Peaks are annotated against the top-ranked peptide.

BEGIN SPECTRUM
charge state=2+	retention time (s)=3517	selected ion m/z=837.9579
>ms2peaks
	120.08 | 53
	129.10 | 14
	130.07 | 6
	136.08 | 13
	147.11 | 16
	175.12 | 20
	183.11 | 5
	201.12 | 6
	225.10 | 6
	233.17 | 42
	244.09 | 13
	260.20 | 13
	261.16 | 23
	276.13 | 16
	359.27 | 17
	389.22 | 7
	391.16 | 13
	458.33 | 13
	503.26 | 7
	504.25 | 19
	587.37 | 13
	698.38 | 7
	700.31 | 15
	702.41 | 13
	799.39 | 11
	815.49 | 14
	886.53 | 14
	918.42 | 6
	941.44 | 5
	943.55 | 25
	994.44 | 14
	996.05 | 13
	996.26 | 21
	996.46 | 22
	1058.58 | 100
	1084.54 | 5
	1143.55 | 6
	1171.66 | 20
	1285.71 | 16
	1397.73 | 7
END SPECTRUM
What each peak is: 120.08 is Imm-F, 129.10 is y1-H2O, 147.11 is y1, 233.17 is a2, 244.09 is internal-QN[Deamidated], 260.20 is y2, 261.16 is b2, 276.13 is internal-FQ, 359.27 is y3, 389.22 is b3, 391.16 is internal-FQN[Deamidated], 458.33 is y4, 504.25 is b4, 587.37 is y5, 702.41 is y6, 815.49 is y7, 886.53 is y8, 943.55 is y9, 1058.58 is y10, 1171.66 is y11, 1397.73 is y13-NH3
Leading candidate: IFQN[Deamidated]LDGALDEVVLK
Estimated probability: 0.50
Runners-up: IFQNLDGALDEVVLK at M+1 - 0.40; IFQ[Deamidated]NLDGALDEVVLK - 0.10
Protein: Procollagen-lysine,2-oxoglutarate 5-dioxygenase 1 (PLOD1, Q02809)
Precursor neutral mass: 1673.901 Da

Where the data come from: Species sampled: Homo sapiens. enzyme=trypsin. Note that fragmentation was by HCD.